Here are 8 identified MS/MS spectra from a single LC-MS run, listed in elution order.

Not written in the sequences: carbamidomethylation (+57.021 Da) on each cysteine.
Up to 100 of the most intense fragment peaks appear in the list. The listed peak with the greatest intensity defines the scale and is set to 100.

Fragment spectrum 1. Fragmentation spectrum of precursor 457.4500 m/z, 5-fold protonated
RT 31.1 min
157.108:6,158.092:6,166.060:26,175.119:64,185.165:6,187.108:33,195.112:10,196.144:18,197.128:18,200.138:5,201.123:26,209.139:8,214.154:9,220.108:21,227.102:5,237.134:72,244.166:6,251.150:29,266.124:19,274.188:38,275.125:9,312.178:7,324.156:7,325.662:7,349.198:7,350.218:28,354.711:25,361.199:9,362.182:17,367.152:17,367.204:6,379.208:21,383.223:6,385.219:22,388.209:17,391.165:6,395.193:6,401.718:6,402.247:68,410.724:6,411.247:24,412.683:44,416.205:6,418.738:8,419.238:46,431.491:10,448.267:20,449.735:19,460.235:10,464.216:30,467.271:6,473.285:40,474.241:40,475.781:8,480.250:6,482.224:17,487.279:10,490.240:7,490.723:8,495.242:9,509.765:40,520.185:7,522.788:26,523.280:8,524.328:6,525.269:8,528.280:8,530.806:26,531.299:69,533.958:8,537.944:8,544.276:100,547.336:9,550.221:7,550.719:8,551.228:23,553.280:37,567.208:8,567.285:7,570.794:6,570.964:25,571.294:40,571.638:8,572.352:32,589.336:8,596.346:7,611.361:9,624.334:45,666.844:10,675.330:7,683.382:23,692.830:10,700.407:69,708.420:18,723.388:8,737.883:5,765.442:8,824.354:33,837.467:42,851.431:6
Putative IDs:
1. VHIHHPPEASVQIHQVAQVR as its M+1 isotope, probability 90%
Taxon: Homo sapiens | Neutral mass: 2282.214 Da (M+1 peak)
Peak annotations:
175.12,y(1)
274.19,y(2)
402.25,y(3)
473.29,y(4)
572.35,y(5)
700.41,y(6)
837.47,y(7)
419.24,y(7) 2+
475.78,y(8) 2+
589.34,y(10) 2+
237.13,b(2)
350.22,b(3)
487.28,b(4)
624.33,b(5)
361.20,b(6) 2+
474.24,b(8) 2+
509.77,b(9) 2+
553.28,b(10) 2+
666.84,b(12) 2+
723.39,b(13) 2+
528.28,b(14) 3+
570.96,b(15) 3+
157.11,y(1)-H2O
158.09,y(1)-NH3
385.22,y(3)-NH3
683.38,y(6)-NH3
410.72,y(7)-NH3 2+
467.27,y(8)-NH3 2+
531.30,y(9)-NH3 2+
544.28,b(10)-H2O 2+
209.14,a(2)
187.11,int(SV)
195.11,int(PP)
227.10,int(PE)
251.15,int(HI)
266.12,int(HQ)
275.13,int(HH)
324.16,int(PPE)
379.21,int(QIH)
388.21,int(HIH)
395.19,int(PPEA)
482.22,int(PPEAS)
525.27,int(HIHH)
571.29,b(15) 3+ isotope

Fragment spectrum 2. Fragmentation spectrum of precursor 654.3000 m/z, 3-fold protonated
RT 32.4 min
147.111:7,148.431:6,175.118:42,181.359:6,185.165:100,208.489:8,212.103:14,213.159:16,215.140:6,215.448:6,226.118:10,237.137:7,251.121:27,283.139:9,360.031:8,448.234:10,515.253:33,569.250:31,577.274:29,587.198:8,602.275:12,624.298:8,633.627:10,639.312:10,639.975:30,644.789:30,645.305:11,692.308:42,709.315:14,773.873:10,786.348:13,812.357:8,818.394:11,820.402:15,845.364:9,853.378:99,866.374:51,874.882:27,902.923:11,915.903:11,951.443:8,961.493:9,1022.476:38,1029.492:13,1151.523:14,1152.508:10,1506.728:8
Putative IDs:
1. [Carbamyl]-LVCKEHEAMKDELCR, probability 90%
Taxon: Homo sapiens | Neutral mass: 1959.878 Da
Peak annotations:
175.12,y(1)
448.23,y(3)
577.27,y(4)
692.31,y(5)
820.40,y(6)
951.44,y(7)
1022.48,y(8)
1151.52,y(9)
644.79,y(10) 2+
709.32,y(11) 2+
853.38,y(13) 2+
569.25,y(13) 3+
902.92,y(14) 2+
602.28,y(14) 3+

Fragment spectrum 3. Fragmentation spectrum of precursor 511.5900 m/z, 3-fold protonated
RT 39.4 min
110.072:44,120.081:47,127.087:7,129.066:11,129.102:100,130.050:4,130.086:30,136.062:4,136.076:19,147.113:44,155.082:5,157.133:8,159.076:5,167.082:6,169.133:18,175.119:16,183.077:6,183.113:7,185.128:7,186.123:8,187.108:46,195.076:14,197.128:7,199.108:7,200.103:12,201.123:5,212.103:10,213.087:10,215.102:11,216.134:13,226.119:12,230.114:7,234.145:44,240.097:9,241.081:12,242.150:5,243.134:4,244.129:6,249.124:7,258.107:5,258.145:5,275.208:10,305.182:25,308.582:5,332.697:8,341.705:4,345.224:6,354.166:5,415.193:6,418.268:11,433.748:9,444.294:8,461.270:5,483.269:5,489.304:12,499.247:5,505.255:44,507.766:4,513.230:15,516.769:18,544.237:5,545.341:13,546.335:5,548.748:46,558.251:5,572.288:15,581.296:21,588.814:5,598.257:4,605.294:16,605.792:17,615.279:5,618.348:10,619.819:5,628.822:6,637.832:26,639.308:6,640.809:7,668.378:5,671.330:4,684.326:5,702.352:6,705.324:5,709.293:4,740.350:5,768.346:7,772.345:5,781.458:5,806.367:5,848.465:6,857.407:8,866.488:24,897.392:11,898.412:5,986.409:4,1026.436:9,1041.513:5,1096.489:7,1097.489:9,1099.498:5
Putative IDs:
1. QELEREEEALASK as its M+1 isotope, probability 90%
Taxon: Homo sapiens | Neutral mass: 1531.748 Da (M+1 peak)
Peak annotations:
147.11,y(1)
234.15,y(2)
305.18,y(3)
418.27,y(4)
489.30,y(5)
618.35,y(6)
516.77,y(9) 2+
581.30,y(10) 2+
637.83,y(11) 2+
702.35,y(12) 2+
258.11,b(2)
129.10,y(1)-H2O
130.09,y(1)-NH3
216.13,y(2)-H2O
201.12,y(4)-NH3 2+
507.77,y(9)-H2O 2+
572.29,y(10)-H2O 2+
628.82,y(11)-H2O 2+
240.10,b(2)-H2O
241.08,b(2)-NH3
354.17,b(3)-NH3
639.31,b(5)-NH3
768.35,b(6)-NH3
897.39,b(7)-NH3
1026.44,b(8)-NH3
513.23,b(8)-H2O 2+
1096.49,b(9)-H2O
1097.49,b(9)-NH3
548.75,b(9)-H2O 2+
605.29,b(10)-H2O 2+
605.79,b(10)-NH3 2+
640.81,b(11)-H2O 2+
684.33,b(12)-H2O 2+
230.11,a(2)
505.26,parent-H2O 3+
157.13,int(AL-CO)
159.08,int(AS)
185.13,int(AL)
243.13,int(EL)
415.19,int(ERE)
544.24,int(EREE)

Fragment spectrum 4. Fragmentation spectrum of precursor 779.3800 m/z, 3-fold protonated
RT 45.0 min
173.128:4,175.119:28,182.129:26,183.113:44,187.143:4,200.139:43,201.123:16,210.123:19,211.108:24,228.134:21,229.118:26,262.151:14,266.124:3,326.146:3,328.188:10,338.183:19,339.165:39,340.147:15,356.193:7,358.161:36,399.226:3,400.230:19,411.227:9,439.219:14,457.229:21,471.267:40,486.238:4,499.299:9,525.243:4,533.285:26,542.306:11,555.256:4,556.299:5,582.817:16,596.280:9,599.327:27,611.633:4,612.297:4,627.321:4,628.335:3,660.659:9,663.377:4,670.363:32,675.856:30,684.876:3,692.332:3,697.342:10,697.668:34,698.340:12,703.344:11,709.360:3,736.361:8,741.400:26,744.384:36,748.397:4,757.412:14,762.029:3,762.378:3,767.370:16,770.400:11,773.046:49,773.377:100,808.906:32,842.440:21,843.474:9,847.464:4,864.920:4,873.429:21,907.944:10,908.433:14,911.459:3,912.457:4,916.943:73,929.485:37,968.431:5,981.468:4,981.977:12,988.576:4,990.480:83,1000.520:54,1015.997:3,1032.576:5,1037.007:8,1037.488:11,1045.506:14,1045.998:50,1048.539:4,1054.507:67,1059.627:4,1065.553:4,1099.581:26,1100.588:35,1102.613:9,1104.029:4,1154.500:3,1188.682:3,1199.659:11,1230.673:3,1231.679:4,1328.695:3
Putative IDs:
1. QVQFSEEHWVHESGRPVQR as its M+1 isotope, probability 85%
2. Q[Deamidated]VQFSEEHWVHESGRPVQR, probability 5%
Taxon: Homo sapiens | Neutral mass: 2335.118 Da (M+1 peak)
Peak annotations (first sequence):
175.12,y(1)
499.30,y(4)
400.23,y(7) 2+
1065.55,y(9)
533.29,y(9) 2+
582.82,y(10) 2+
675.86,y(11) 2+
744.38,y(12) 2+
808.91,y(13) 2+
873.43,y(14) 2+
916.94,y(15) 2+
990.48,y(16) 2+
660.66,y(16) 3+
1054.51,y(17) 2+
703.34,y(17) 3+
736.36,y(18) 3+
228.13,b(2)
356.19,b(3)
864.92,y(14)-NH3 2+
907.94,y(15)-H2O 2+
908.43,y(15)-NH3 2+
981.47,y(16)-H2O 2+
1045.51,y(17)-H2O 2+
1046.00,y(17)-NH3 2+
210.12,b(2)-H2O
211.11,b(2)-NH3
338.18,b(3)-H2O
339.17,b(3)-NH3
486.24,b(4)-NH3
1154.50,b(9)-NH3
200.14,a(2)
773.05,parent-H2O 3+
773.38,parent-NH3 3+
981.98,y(16)-H2O 2+ isotope

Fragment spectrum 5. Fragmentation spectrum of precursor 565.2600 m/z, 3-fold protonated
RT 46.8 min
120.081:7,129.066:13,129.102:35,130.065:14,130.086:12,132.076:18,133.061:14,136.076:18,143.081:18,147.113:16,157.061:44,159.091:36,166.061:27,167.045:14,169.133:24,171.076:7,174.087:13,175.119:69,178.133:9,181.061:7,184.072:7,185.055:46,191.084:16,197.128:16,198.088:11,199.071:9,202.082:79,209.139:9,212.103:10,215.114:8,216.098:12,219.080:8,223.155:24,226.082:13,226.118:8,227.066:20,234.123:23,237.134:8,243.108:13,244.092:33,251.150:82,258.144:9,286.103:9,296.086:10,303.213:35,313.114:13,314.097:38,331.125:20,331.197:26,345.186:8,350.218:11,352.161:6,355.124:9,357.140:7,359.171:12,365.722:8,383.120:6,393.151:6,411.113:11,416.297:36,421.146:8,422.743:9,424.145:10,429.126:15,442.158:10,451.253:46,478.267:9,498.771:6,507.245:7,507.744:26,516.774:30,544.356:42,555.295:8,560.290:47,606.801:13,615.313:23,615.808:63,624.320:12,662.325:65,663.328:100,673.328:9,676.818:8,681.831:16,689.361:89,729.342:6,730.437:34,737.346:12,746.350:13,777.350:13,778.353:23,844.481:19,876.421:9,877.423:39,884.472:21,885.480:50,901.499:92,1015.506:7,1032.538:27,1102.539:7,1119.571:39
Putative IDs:
1. SNEDQSMGNWQIKR as its M+1 isotope, probability 90%
Taxon: Homo sapiens | Neutral mass: 1692.758 Da (M+1 peak)
Peak annotations:
175.12,y(1)
303.21,y(2)
416.30,y(3)
544.36,y(4)
730.44,y(5)
365.72,y(5) 2+
844.48,y(6)
422.74,y(6) 2+
901.50,y(7)
451.25,y(7) 2+
1032.54,y(8)
516.77,y(8) 2+
1119.57,y(9)
560.29,y(9) 2+
624.32,y(10) 2+
681.83,y(11) 2+
746.35,y(12) 2+
202.08,b(2)
331.13,b(3)
884.47,y(7)-NH3
1015.51,y(8)-NH3
1102.54,y(9)-NH3
615.31,y(10)-H2O 2+
615.81,y(10)-NH3 2+
737.35,y(12)-H2O 2+
184.07,b(2)-H2O
185.06,b(2)-NH3
313.11,b(3)-H2O
314.10,b(3)-NH3
429.13,b(4)-NH3
174.09,a(2)
191.08,int(SM-CO)
198.09,int(QS-H2O)
216.10,int(QS)
219.08,int(SM)
226.08,int(NE-H2O)
244.09,int(NE)
159.09,imm(W)
885.48,y(7)-NH3 isotope

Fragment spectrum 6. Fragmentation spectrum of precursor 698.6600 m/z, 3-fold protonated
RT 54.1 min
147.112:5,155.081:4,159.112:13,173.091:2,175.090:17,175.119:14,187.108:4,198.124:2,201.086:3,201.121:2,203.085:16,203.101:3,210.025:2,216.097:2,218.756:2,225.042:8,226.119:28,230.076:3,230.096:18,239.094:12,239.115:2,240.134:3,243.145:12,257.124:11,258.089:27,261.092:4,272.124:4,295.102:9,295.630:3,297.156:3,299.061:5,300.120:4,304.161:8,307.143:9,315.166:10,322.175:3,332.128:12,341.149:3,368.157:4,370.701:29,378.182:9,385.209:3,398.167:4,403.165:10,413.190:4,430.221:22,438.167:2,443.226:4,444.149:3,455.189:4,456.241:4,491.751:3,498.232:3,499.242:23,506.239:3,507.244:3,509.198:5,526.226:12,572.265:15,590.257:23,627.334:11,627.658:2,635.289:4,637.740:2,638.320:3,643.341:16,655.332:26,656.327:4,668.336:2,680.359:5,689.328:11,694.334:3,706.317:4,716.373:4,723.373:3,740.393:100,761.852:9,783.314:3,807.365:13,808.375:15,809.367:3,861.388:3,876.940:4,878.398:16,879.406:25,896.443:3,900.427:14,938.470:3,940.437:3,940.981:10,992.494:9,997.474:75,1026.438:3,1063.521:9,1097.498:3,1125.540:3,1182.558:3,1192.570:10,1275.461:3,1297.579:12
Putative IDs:
1. SVQQEPQN[Deamidated]GGAPCPPLEER, probability 98%
Taxon: Homo sapiens | Neutral mass: 2092.958 Da
Peak annotations:
175.12,y(1)
304.16,y(2)
643.34,y(5)
322.18,y(5) 2+
740.39,y(6)
370.70,y(6) 2+
900.43,y(7)
997.47,y(8)
499.24,y(8) 2+
1125.54,y(10)
1182.56,y(11)
1297.58,y(12)
761.85,y(14) 2+
187.11,b(2)
315.17,b(3)
443.23,b(4)
572.27,b(5)
1026.44,b(10)
1097.50,b(11)
723.37,y(6)-NH3
297.16,b(3)-H2O
159.11,a(2)
226.12,int(GAP)
230.08,int(N[Deamidated]GG)
341.15,int(PQN[Deamidated])
398.17,int(PQN[Deamidated]G)
455.19,int(PQN[Deamidated]GG)
526.23,int(PQN[Deamidated]GGA)

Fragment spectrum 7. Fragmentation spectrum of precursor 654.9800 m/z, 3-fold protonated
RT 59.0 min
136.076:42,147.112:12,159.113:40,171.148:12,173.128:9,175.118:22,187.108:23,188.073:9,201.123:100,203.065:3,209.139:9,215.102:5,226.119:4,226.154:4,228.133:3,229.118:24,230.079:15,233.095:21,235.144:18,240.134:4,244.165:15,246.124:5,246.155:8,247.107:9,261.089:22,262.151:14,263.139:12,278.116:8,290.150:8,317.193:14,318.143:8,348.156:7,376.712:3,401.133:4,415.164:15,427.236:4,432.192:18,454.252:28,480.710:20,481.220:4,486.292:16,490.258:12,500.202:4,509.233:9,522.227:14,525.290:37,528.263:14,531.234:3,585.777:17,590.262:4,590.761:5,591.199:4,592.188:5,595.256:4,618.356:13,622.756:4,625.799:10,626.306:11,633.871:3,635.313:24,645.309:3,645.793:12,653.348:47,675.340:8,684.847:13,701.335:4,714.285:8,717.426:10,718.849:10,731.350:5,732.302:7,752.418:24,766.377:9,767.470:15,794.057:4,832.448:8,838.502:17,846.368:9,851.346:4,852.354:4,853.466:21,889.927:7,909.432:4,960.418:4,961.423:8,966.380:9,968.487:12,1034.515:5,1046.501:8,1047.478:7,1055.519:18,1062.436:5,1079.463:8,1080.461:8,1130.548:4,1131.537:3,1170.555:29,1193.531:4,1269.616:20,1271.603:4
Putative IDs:
1. [Carbamyl]-MEKYVVDSDTVQAHAAR, probability 98%
Taxon: Homo sapiens | Neutral mass: 1961.918 Da
Peak annotations:
175.12,y(1)
246.16,y(2)
317.19,y(3)
454.25,y(4)
525.29,y(5)
653.35,y(6)
752.42,y(7)
376.71,y(7) 2+
853.47,y(8)
427.24,y(8) 2+
968.49,y(9)
1055.52,y(10)
528.26,y(10) 2+
1170.56,y(11)
585.78,y(11) 2+
1269.62,y(12)
635.31,y(12) 2+
684.85,y(13) 2+
766.38,y(14) 2+
432.19,b(3)
595.26,b(4)
626.31,y(12)-H2O 2+
415.16,b(3)-NH3
136.08,imm(Y)

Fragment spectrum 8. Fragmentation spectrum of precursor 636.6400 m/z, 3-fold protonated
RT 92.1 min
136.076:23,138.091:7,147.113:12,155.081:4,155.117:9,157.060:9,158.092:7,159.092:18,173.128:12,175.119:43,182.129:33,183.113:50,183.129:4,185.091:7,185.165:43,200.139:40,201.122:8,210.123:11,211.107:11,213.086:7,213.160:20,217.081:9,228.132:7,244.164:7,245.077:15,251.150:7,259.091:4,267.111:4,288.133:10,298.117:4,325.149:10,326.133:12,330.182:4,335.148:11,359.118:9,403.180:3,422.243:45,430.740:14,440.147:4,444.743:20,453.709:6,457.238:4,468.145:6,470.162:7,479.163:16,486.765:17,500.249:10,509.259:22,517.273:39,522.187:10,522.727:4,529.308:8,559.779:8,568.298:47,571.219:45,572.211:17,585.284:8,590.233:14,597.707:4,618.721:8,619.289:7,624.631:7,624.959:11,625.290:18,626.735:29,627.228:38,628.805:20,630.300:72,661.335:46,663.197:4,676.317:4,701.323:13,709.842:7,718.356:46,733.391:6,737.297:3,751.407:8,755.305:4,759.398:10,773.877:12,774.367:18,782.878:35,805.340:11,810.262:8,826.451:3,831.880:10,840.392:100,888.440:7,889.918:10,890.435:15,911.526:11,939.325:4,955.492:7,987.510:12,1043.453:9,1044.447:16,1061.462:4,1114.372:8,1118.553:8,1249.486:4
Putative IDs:
1. QVDENWYEGRIPGTSR as its M+1 isotope, probability 90%
Taxon: Homo sapiens | Neutral mass: 1906.898 Da (M+1 peak)
Peak annotations:
175.12,y(1)
517.27,y(5)
422.24,y(8) 2+
486.77,y(9) 2+
568.30,y(10) 2+
661.34,y(11) 2+
718.36,y(12) 2+
782.88,y(13) 2+
840.39,y(14) 2+
889.92,y(15) 2+
228.13,b(2)
158.09,y(1)-NH3
500.25,y(5)-NH3
826.45,y(8)-NH3
955.49,y(9)-NH3
1118.55,y(10)-NH3
559.78,y(10)-NH3 2+
709.84,y(12)-NH3 2+
773.88,y(13)-H2O 2+
774.37,y(13)-NH3 2+
831.88,y(14)-NH3 2+
210.12,b(2)-H2O
211.11,b(2)-NH3
325.15,b(3)-H2O
326.13,b(3)-NH3
755.31,b(6)-NH3
200.14,a(2)
630.30,parent-H2O 3+
155.08,int(PG)
217.08,int(DE-CO)
245.08,int(DE)
359.12,int(DEN)
136.08,imm(Y)
159.09,imm(W)

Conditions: Origin (species): Homo sapiens. Sample details: material: saphenous vein tissue; clinical group: normal saphenous vein; extract: 4 M guanidine hydrochloride extract. Proteolysis: trypsin. Fragmentation | HCD.